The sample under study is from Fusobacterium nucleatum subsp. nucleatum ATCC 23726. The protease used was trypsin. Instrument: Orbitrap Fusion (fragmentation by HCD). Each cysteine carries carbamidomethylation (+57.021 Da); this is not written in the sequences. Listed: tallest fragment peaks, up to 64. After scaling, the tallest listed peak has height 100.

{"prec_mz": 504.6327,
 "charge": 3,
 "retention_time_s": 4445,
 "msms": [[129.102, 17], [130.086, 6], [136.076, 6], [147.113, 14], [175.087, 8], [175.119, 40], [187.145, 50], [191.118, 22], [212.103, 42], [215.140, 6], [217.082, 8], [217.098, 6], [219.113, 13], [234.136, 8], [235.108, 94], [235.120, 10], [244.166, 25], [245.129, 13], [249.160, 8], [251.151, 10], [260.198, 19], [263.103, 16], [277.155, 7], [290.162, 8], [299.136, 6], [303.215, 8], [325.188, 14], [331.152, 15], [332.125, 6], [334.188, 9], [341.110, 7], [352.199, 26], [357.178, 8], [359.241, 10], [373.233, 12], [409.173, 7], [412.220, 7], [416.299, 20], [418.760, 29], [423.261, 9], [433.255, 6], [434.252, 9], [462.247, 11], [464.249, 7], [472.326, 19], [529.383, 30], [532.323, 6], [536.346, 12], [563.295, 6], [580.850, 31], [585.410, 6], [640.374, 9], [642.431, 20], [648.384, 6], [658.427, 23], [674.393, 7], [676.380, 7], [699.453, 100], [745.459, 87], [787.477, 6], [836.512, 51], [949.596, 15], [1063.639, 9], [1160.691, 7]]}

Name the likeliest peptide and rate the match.
#1 TLHPNIHGGILALR 99%

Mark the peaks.
mz,ion
699.453,y(7)
836.512,y(8)
187.145,a(2)
175.119,y(1)
580.850,y(11)^2+
418.760,y(8)^2+
352.199,b(3)
642.431,y(6)
472.326,y(4)
949.596,y(9)
325.188,internal PNI
462.247,internal LHPN
359.241,y(3)
1063.639,y(10)
334.188,b(3)-H2O
676.380,b(6)
1160.691,y(11)
464.249,b(9)^2+
433.255,y(12)^3+
215.140,b(2)
563.295,b(5)
648.384,a(6)
585.410,y(5)
532.323,y(10)^2+